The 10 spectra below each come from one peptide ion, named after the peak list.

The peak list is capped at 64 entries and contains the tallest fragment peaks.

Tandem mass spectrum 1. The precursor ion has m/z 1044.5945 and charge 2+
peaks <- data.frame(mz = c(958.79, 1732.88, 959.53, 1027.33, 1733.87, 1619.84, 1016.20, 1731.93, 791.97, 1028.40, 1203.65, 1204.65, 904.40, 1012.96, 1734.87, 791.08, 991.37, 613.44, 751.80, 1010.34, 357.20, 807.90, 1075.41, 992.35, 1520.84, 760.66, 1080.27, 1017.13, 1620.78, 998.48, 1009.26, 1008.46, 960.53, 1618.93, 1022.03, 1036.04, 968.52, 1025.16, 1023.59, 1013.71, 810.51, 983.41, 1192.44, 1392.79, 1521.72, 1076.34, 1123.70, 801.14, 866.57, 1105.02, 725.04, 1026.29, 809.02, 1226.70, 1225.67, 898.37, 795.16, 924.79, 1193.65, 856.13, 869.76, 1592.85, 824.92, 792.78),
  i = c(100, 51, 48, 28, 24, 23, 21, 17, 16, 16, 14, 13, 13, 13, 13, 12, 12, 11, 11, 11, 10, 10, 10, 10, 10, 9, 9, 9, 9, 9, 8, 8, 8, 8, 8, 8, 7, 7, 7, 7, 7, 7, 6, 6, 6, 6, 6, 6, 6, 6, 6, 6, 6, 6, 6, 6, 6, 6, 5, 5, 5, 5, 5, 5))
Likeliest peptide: AVTVRPSPSAPEGAAGAVLPLK
Estimated confidence: 90%
Mods: none
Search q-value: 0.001
Protein match: Peptidase S59 domain-containing protein (CHLRE_02g086887v5, A0A2K3E0Z7)
Fragment annotation:
357.20	y3
760.66	b17(2+)
866.57	b19(2+)
959.53	y20(2+)
1009.26	y21(2+)
1192.44	b12
1618.93	b18
1731.93	b19

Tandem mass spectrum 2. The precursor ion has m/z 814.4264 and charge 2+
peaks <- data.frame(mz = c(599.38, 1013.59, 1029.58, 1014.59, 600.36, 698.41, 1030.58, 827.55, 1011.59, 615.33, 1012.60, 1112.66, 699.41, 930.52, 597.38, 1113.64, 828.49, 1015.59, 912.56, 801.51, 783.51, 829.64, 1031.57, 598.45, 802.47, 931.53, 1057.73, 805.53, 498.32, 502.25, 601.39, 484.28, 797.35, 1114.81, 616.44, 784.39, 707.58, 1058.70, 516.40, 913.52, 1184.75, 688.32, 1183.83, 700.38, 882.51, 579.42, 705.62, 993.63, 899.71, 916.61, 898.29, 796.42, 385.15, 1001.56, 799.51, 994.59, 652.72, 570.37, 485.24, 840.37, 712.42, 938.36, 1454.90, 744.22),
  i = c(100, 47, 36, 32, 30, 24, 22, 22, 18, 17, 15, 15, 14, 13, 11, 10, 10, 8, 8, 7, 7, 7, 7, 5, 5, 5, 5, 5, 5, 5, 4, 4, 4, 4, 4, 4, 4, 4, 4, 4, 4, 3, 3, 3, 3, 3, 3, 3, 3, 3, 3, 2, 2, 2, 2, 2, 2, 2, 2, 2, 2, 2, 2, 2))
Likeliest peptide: ITETAVWEVPQAQR
Estimated confidence: 99%
Mods: none
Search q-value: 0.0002
Protein match: U3 small nucleolar RNA-associated protein 22 (CHLRE_07g332800v5, A0A2K3DK03)
Fragment annotation:
484.28	y4-H2O
498.32	b5-H2O
502.25	y4
516.40	b5
597.38	b6-H2O
598.45	b6-H2O+i
599.38	y5
600.36	y5+i
615.33	b6
616.44	b6+i
698.41	y6
699.41	y6+i
707.58	y12(2+)
783.51	b7-H2O
784.39	b7-H2O+i
801.51	b7
805.53	prec-H2O(2+)
827.55	y7
828.49	y7+i
912.56	b8-H2O
913.52	b8-H2O+i
930.52	b8
931.53	b8+i
1001.56	a9
1011.59	b9-H2O
1012.60	b9-H2O+i
1013.59	y8
1014.59	y8+i
1029.58	b9
1030.58	b9+i
1112.66	y9
1113.64	y9+i
1183.83	y10

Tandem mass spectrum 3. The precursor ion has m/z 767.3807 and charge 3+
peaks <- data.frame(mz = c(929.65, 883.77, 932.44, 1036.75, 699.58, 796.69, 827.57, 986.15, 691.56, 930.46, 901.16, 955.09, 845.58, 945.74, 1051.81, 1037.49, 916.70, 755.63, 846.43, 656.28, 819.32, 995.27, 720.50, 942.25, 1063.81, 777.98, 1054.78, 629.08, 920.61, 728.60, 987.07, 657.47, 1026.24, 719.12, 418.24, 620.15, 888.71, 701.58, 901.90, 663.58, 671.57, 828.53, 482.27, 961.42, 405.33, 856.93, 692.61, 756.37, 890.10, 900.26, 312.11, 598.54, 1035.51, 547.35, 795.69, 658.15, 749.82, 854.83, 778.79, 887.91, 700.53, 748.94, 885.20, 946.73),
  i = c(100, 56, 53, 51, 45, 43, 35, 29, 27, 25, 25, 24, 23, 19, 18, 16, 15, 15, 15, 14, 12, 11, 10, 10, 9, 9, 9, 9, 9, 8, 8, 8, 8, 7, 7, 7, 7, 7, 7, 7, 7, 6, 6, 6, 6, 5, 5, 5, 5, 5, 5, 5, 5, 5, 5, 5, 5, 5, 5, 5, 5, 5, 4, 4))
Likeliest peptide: EVTLGFVDLMRDDYVEKDR
Estimated confidence: 99%
Mods: none
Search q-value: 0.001
Protein match: Ribulose bisphosphate carboxylase large chain (rbcL, P00877)
Fragment annotation:
312.11	b3-H2O
405.33	y6(2+)
418.24	y3
482.27	b5-H2O
547.35	y4
598.54	y9(2+)
691.56	y17(3+)
720.50	y11(2+)
777.98	y12(2+)
827.57	y13(2+)
901.16	y14(2+)
920.61	y15-H2O(2+)
929.65	y15(2+)
942.25	b16(2+)
986.15	y16(2+)
1036.75	y17(2+)
1054.78	b18-H2O(2+)
1063.81	b18(2+)

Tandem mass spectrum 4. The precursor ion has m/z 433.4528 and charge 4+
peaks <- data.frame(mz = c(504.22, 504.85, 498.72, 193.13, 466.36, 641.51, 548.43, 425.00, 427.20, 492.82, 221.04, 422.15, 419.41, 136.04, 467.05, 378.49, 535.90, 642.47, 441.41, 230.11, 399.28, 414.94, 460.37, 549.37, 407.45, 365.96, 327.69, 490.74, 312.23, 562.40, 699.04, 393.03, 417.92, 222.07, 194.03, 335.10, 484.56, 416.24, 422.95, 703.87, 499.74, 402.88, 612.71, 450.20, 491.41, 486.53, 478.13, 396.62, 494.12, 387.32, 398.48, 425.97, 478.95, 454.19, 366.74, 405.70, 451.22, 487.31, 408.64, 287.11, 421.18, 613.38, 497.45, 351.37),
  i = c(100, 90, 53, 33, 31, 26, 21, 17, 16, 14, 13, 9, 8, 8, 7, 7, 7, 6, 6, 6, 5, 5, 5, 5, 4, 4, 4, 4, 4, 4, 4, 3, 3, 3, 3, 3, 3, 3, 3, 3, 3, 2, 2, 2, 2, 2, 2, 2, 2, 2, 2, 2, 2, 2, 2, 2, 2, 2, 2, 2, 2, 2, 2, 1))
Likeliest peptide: GYNDGEDVAHTFLHR
Estimated confidence: 99%
Mods: none
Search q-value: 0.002
Protein match: tRNA-dihydrouridine(47) synthase [NAD(P)(+)] (CHLRE_04g229948v5, A0A2K3DUZ8)
Fragment annotation:
136.04	Imm-Y
193.13	a2
221.04	b2
312.23	y2
335.10	b3
422.15	a4 or y11-H2O(3+)
441.41	y7(2+)
450.20	b4
466.36	y12(3+)
490.74	y8(2+)
504.22	y13(3+)
548.43	y9(2+)
641.51	y11(2+)
699.04	y12(2+)

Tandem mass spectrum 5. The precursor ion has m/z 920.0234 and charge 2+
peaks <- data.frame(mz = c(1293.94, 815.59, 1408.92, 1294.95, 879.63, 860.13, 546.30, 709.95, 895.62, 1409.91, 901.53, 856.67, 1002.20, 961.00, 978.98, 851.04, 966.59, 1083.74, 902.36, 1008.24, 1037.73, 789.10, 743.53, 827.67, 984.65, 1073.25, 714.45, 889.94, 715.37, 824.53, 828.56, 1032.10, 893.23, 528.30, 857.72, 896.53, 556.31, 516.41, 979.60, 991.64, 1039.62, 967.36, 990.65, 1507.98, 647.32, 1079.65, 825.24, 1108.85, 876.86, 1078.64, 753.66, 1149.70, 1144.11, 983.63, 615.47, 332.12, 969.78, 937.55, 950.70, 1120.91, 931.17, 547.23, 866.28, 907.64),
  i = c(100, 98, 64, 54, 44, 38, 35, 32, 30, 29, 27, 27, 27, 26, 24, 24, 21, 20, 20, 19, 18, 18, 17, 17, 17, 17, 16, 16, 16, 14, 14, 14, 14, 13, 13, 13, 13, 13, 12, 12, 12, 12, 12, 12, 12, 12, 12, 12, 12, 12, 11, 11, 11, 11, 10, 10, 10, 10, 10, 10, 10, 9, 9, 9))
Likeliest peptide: SPFVDPINILQVEVLR
Estimated confidence: 99%
Mods: none
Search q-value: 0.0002
Fragment annotation:
332.12	b3
516.41	y4
528.30	b5-H2O
546.30	b5
547.23	b5+i
615.47	y5
743.53	y6
856.67	y7
857.72	y7+i
876.86	y15(2+)
966.59	b9-NH3
969.78	y8
983.63	b9
1078.64	b10-H2O
1079.65	b10-NH3
1083.74	y9
1293.94	y11
1294.95	y11+i
1408.92	y12
1409.91	y12+i
1507.98	y13

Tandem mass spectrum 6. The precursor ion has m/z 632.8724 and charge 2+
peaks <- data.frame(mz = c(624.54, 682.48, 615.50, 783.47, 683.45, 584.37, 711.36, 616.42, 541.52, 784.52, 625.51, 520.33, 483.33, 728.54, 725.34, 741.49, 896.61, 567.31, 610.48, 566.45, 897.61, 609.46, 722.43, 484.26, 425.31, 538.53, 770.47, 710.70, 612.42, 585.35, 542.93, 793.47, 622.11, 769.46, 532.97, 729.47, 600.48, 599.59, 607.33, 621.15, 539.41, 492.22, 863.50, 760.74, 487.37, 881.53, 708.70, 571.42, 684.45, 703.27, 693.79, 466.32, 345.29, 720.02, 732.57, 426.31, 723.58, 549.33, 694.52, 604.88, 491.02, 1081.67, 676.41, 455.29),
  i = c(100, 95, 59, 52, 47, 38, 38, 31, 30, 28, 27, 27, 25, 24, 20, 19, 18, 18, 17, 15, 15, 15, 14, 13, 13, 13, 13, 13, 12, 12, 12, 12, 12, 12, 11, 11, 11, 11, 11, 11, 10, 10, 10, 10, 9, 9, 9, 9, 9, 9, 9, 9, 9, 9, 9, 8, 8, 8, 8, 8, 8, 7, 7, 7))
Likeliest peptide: ALAESALAIIHR
Estimated confidence: 90%
Mods: none
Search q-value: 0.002
Protein match: Acyl-CoA dehydrogenase (CHLRE_16g675850v5, A0A2K3CVE5)
Fragment annotation:
425.31	y3
455.29	b5-NH3
520.33	y4-H2O
538.53	y4
609.46	y5
722.43	y6
723.58	y6+i
793.47	y7
863.50	y8-NH3

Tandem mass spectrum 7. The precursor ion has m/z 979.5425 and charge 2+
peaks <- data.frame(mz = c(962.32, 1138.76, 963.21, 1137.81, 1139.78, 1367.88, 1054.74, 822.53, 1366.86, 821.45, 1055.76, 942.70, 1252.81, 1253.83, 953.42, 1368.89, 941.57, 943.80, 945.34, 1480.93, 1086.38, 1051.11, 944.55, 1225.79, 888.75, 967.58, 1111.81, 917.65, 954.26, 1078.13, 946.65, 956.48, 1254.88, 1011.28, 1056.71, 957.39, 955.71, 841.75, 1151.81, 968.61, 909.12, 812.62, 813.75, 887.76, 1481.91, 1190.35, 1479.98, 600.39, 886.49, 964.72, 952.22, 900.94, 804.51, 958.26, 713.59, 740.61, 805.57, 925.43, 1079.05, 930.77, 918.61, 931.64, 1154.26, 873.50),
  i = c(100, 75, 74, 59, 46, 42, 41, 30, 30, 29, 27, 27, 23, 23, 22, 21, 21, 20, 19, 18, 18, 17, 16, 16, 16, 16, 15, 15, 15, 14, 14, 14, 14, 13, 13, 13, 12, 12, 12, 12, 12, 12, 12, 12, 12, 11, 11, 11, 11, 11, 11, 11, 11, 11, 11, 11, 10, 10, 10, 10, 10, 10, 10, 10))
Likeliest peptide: APFYLNDPVEVLQLLAR
Estimated confidence: 99%
Mods: none
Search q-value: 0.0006
Protein match: Uncharacterized protein (CHLRE_06g278221v5, A0A2K3DP79)
Fragment annotation:
600.39	y5
713.59	y6
740.61	y13(2+)
804.51	b7-NH3
812.62	y7
821.45	b7
941.57	y8
1137.81	y10
1252.81	y11
1253.83	y11+i
1366.86	y12
1479.98	y13

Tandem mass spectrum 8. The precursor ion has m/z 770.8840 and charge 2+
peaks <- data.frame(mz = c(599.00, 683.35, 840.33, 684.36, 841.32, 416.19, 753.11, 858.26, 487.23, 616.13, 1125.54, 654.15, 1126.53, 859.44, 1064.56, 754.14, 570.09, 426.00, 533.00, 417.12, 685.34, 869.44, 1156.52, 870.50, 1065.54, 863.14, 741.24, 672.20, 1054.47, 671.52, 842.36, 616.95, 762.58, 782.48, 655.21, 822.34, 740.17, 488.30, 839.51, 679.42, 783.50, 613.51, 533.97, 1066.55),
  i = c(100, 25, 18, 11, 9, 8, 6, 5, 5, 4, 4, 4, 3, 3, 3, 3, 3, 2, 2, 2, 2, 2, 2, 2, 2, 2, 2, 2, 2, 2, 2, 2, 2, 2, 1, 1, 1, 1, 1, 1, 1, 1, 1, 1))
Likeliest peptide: (+42.01)-SADGPTTSVPVAPGSR
Estimated confidence: 90%
Mods: acetylation on the N-terminus
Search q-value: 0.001
Protein match: Nuclear pore complex protein Nup85 (CHLRE_08g383650v5, A0A2K3DI91)
Fragment annotation:
416.19	y4
417.12	y4+i
487.23	y5
488.30	y5+i
654.15	b7-H2O
655.21	b7-H2O+i
683.35	y7
684.36	y7+i
840.33	b9-H2O
841.32	b9-H2O+i
858.26	b9
859.44	b9+i
869.44	y9
1125.54	b12
1126.53	b12+i

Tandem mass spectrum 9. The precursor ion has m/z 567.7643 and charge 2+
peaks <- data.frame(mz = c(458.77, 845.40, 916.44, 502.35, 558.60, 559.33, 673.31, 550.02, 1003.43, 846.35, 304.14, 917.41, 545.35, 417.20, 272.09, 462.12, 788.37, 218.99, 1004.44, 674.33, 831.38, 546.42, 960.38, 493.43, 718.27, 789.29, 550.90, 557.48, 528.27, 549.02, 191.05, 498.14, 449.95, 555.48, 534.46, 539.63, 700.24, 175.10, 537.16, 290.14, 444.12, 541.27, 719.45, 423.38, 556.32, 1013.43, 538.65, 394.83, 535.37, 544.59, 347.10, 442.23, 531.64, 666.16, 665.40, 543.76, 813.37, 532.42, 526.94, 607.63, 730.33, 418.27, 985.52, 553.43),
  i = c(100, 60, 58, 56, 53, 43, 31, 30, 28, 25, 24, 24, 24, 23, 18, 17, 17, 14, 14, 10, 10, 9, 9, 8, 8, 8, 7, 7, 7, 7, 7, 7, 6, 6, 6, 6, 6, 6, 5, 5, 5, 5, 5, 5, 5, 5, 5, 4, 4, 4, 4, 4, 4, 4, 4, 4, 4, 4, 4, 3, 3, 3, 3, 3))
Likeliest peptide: MSAGDQQLER
Estimated confidence: 99%
Mods: none
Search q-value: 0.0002
Protein match: Uncharacterized protein (CHLRE_02g084000v5, A8I8A6)
Fragment annotation:
175.10	y1
191.05	a2
218.99	b2
272.09	b3-H2O
290.14	b3
304.14	y2
347.10	b4
417.20	y3
418.27	y3+i
444.12	b5-H2O
458.77	y8(2+)
462.12	b5
493.43	y9-H2O(2+)
502.35	y9(2+)
528.27	y4-NH3
545.35	y4
546.42	y4+i
558.60	prec-H2O(2+)
673.31	y5
674.33	y5+i
700.24	b7-H2O
718.27	b7
788.37	y6
789.29	y6+i
813.37	b8-H2O
831.38	b8
845.40	y7
846.35	y7+i
916.44	y8
917.41	y8+i
960.38	b9
985.52	y9-H2O
1003.43	y9
1004.44	y9+i

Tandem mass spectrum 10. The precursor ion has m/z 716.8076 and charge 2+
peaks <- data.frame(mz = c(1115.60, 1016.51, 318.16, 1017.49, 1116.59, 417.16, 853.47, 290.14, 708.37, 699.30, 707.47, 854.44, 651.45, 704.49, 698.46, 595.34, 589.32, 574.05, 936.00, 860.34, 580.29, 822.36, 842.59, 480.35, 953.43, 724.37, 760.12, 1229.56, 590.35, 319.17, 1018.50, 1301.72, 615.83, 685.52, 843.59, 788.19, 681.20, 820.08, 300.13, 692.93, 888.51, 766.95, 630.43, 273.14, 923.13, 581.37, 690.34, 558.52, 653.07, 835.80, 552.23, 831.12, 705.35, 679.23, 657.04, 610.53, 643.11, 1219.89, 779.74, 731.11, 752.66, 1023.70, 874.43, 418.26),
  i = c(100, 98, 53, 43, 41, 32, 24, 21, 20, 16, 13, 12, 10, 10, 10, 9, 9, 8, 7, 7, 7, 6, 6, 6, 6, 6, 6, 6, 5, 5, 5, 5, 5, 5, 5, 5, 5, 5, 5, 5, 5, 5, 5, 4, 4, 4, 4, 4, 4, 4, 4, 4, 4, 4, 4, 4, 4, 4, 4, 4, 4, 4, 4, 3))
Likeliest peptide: MWVYEEDFEGK
Estimated confidence: 99%
Mods: none
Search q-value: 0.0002
Protein match: Glycerol-3-phosphate dehydrogenase [NAD(+)] (CHLRE_10g421700v5, A0A2K3D977)
Fragment annotation:
290.14	a2
300.13	b2-H2O
318.16	b2
417.16	b3
418.26	b3+i
480.35	y4
552.23	a4
580.29	b4
595.34	y5
651.45	y10(2+)
724.37	y6
853.47	y7
854.44	y7+i
953.43	b7
1016.51	y8
1017.49	y8+i
1115.60	y9
1116.59	y9+i
1229.56	b9
1301.72	y10

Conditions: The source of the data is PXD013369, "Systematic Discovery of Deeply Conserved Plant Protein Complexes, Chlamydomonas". The sample analysed here came from Chlamydomonas reinhardtii. Proteolytic enzyme: trypsin. Low-resolution MS/MS; allow 0.5 m/z on fragment masses.